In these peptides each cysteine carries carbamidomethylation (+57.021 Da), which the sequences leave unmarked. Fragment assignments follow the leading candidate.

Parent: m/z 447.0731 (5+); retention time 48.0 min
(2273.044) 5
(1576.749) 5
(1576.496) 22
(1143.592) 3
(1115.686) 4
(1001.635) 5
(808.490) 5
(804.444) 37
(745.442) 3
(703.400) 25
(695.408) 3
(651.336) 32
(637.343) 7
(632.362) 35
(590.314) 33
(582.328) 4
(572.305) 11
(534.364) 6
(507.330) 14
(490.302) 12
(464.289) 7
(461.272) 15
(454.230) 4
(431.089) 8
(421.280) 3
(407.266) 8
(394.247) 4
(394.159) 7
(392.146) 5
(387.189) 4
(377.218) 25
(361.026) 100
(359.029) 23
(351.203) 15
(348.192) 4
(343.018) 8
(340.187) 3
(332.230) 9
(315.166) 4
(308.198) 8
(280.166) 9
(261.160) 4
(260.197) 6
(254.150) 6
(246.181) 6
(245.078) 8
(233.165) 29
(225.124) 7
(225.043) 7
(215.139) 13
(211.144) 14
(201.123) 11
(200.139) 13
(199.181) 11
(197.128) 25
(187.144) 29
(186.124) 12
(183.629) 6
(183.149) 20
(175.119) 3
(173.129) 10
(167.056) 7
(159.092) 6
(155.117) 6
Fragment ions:
332.230  y3 +GKK
461.272  y4 +E
590.314  y5 +E
703.400  y6 +I
804.444  y7 +T
200.139  b2 +AK
394.247  b4 +PP
507.330  b5 +I
572.305  y5-H2O
1143.592  y10-NH3
280.166  b3-NH3
377.218  b4-NH3
490.302  b5-NH3
308.198  internal-PPI
315.166  internal-EGK
340.187  internal-PLE
421.280  internal-PPII
454.230  internal-PLEN
534.364  internal-PPIII
Call: AKPPIIIKPLENITIEEGKK (prob. 0.90)
Chemical formula: C103H179N25O29
Calculated mass: 2230.3301 Da

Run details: Sample species: Schistosoma mansoni. The sample: material: esophageal fragment; time: adult, 45 days after mouse infection. Proteolytic enzyme: trypsin.